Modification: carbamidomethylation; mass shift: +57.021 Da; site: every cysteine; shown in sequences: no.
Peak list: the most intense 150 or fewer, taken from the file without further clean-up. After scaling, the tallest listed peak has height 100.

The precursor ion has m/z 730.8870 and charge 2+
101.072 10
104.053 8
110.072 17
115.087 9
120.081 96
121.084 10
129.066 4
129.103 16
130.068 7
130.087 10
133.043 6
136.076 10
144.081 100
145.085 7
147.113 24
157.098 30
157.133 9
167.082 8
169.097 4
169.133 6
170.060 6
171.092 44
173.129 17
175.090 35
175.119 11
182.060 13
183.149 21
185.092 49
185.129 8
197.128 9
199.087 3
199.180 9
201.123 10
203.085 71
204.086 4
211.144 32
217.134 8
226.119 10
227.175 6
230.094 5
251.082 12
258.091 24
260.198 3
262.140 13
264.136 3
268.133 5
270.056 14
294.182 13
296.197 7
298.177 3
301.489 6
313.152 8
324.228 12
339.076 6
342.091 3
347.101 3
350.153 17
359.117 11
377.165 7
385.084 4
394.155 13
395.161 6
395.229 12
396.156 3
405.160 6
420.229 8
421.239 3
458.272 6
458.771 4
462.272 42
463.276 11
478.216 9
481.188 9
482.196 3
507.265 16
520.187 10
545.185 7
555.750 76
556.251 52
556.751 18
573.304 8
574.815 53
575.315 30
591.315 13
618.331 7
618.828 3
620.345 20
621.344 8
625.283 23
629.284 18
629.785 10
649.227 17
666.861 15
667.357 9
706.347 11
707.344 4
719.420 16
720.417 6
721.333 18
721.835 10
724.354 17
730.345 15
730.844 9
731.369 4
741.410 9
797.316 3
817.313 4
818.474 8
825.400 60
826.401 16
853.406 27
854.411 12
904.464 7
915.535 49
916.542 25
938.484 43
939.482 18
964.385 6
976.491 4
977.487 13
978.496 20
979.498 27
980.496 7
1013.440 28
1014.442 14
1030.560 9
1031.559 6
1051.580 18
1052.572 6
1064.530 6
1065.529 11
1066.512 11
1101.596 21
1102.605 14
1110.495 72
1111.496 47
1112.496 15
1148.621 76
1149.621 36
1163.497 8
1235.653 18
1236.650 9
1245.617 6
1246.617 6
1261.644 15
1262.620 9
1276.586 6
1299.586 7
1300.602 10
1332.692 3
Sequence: GAPSPLITVFTDDK (99%)
Modified residues: none
Formula: C66H105N15O22
Precursor mass error: +2.5 ppm
Explained intensity: 28%
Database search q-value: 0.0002
Organism: Gallus gallus
Peak annotations:
a2	101.072
imm. F	120.081
imm. F 13C	121.084
b2	129.066
y1-H2O	129.103
y1-NH3	130.087
y1	147.113
b3	226.119
y2	262.140
int SPL	298.177
b4	313.152
int PLI	324.228
y3	377.165
int PSPL	395.229
y4	478.216
y10²⁺	574.815
y10²⁺ 13C	575.315
y11²⁺	618.331
y11²⁺ 13C	618.828
y5	625.283
y12²⁺	666.861
y6-H2O	706.347
y6-H2O 13C	707.344
y6	724.354
b9-H2O	818.474
y7	825.400
y7 13C	826.401
y8	938.484
y8 13C	939.482
y10	1148.621
y10 13C	1149.621
y11	1235.653
y11 13C	1236.650
Another precursor seems to contribute: MAFPCFDEPAFK, charge 2, m/z 730.32; its peaks: b2 203.085, y2 294.182, b3 350.153, y4 462.272, y5 591.315, y7 853.406, y8 1013.440, y9 1110.495

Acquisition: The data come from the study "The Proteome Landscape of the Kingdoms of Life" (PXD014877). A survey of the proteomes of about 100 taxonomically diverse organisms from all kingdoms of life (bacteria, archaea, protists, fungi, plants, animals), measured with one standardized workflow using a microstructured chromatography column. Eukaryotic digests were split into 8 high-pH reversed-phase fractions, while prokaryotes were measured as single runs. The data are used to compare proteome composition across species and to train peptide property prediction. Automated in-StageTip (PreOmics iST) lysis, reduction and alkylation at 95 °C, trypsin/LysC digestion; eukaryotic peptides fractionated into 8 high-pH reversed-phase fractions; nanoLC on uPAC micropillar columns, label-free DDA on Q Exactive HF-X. Sample details: organism: Gallus gallus; fraction: high-pH fraction 7. Protein cleavage by trypsin. Fragmentation used: HCD.